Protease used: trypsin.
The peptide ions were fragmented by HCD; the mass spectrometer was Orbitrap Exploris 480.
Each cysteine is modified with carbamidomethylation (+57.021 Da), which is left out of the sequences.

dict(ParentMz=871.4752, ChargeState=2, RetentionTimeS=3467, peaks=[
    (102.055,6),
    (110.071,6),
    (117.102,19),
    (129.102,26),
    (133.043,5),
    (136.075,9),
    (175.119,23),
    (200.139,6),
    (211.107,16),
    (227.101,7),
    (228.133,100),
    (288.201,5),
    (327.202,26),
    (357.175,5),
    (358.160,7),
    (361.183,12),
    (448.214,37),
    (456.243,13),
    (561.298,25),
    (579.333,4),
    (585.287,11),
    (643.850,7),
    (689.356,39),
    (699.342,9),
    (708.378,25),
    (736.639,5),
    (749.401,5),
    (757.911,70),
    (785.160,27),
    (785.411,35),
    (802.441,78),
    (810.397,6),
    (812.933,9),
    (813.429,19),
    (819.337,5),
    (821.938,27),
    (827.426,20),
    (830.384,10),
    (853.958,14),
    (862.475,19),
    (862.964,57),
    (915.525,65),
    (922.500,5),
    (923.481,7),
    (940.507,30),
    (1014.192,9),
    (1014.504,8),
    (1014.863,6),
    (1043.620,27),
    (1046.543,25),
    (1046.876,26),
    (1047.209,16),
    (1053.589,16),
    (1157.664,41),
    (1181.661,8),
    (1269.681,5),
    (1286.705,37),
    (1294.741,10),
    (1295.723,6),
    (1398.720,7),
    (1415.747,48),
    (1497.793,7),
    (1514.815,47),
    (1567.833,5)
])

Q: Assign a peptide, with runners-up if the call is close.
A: VQVEENKILQISGER
Certainty: 99%

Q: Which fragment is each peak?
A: Imm-E = 102.055; y1 = 175.119; a2 = 200.139; b2-17 = 211.107; b2 = 228.133; b3 = 327.202; internal QVE = 357.175; internal VEE = 358.160; y3 = 361.183; y4 = 448.214; b4 = 456.243; y5 = 561.298; y10(2+) = 579.333; b5 = 585.287; y11(2+) = 643.850; y6 = 689.356; y12(2+) = 708.378; y13-17(2+) = 749.401; y13(2+) = 757.911; y7-17 = 785.411; y7 = 802.441; b7-17 = 810.397; y14-18(2+) = 812.933; y14-17(2+) = 813.429; y14(2+) = 821.938; b7 = 827.426; precursor-18(2+) = 862.475; precursor-17(2+) = 862.964; y8 = 915.525; b8-18 = 922.500; b8-17 = 923.481; b8 = 940.507; y9 = 1043.620; b9 = 1053.589; y10 = 1157.664; b10 = 1181.661; y11-17 = 1269.681; y11 = 1286.705; b11 = 1294.741; y12-17 = 1398.720; y12 = 1415.747; y13-17 = 1497.793; y13 = 1514.815; b14 = 1567.833

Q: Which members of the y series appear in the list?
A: y1, y3, y4, y5, y6, y7, y8, y9, y10, y11, y12, y13 and y14.